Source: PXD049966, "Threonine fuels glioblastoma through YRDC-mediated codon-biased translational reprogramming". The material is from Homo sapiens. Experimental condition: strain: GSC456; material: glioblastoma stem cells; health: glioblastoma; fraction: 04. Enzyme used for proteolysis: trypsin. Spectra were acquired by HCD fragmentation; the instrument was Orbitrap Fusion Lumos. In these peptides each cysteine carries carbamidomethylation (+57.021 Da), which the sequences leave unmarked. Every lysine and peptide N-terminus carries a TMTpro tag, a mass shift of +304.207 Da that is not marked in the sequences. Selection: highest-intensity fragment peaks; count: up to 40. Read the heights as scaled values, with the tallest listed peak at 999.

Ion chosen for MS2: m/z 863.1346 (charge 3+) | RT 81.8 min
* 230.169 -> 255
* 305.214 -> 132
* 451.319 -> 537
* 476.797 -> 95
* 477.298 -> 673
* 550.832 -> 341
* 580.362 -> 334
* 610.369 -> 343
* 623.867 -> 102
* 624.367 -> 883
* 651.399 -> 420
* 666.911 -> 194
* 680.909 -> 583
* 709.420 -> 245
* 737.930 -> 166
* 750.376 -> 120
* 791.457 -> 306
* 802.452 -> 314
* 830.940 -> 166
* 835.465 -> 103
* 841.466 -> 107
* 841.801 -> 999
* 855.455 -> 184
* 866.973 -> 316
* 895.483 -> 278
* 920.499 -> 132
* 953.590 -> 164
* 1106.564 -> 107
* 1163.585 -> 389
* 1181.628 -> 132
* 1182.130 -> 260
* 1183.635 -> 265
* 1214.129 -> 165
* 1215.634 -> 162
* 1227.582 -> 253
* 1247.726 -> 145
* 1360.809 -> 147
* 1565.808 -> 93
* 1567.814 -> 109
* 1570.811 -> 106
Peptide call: KTDFFIGGEEGM(ox)AEK
How sure: 99%
Mods: oxidation on M12
Chemical formula: C97[13C]21H186N20[15N]6O35S
Error: -0.1 ppm
Backbone bonds with an ion: 12 of 14
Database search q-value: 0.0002
Protein match: Nuclear migration protein nudC (NUDC, Q9Y266)
Protein positions: 39-53
Protein's organism: Homo sapiens
Measured neutral mass: 2586.382 Da
Ion assignments:
* 230.169 -> 255 unknown
* 305.214 -> 132 tag ion
* 451.319 -> 537 y1
* 476.797 -> 95 unknown
* 477.298 -> 673 b3²⁺
* 550.832 -> 341 b4²⁺
* 580.362 -> 334 y2
* 610.369 -> 343 unknown
* 623.867 -> 102 unknown
* 624.367 -> 883 b5²⁺
* 651.399 -> 420 y3
* 666.911 -> 194 unknown
* 680.909 -> 583 b6²⁺
* 709.420 -> 245 b7²⁺
* 737.930 -> 166 b8²⁺
* 750.376 -> 120 unknown
* 791.457 -> 306 y5-CH4SO
* 802.452 -> 314 b9²⁺
* 830.940 -> 166 unknown
* 835.465 -> 103 unknown
* 841.466 -> 107 unknown
* 841.801 -> 999 precursor-CH4SO³⁺
* 855.455 -> 184 y5
* 866.973 -> 316 b10²⁺
* 895.483 -> 278 b11²⁺
* 920.499 -> 132 y6-CH4SO
* 953.590 -> 164 b3
* 1106.564 -> 107 y8-CH4SO
* 1163.585 -> 389 y9-CH4SO
* 1181.628 -> 132 unknown
* 1182.130 -> 260 unknown
* 1183.635 -> 265 unknown
* 1214.129 -> 165 unknown
* 1215.634 -> 162 unknown
* 1227.582 -> 253 y9
* 1247.726 -> 145 b5
* 1360.809 -> 147 b6
* 1565.808 -> 93 unknown
* 1567.814 -> 109 unknown
* 1570.811 -> 106 y12-CH4SO